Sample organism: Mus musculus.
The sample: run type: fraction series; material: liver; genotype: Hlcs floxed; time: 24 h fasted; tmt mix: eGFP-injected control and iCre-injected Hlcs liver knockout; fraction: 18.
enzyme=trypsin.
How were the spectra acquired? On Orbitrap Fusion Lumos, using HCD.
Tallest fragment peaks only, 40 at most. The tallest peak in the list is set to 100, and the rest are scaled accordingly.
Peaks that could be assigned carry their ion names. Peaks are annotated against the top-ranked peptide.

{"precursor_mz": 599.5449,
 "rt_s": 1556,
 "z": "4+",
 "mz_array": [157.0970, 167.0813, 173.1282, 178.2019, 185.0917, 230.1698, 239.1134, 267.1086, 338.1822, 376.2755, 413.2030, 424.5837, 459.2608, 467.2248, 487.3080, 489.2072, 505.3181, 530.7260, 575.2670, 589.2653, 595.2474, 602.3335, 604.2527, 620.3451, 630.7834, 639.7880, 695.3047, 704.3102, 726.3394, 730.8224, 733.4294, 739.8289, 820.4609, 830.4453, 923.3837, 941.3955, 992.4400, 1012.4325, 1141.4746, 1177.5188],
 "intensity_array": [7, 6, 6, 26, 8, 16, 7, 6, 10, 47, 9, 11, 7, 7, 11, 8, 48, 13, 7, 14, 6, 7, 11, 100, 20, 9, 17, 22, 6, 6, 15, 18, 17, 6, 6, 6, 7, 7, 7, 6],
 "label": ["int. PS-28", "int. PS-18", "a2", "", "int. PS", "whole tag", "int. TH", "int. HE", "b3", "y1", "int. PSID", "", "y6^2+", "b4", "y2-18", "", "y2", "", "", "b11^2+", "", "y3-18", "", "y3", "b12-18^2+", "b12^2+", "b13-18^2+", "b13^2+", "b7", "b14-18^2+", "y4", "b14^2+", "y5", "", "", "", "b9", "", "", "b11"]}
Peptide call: VTHETSAHEGQTEAPSIDEK(tmt) (confident)
Formula: C97[13C]4H160N27[15N]O39; Calculated mass: 2394.1502 Da; Error: +0.1 ppm; Bonds covered: 13 of 19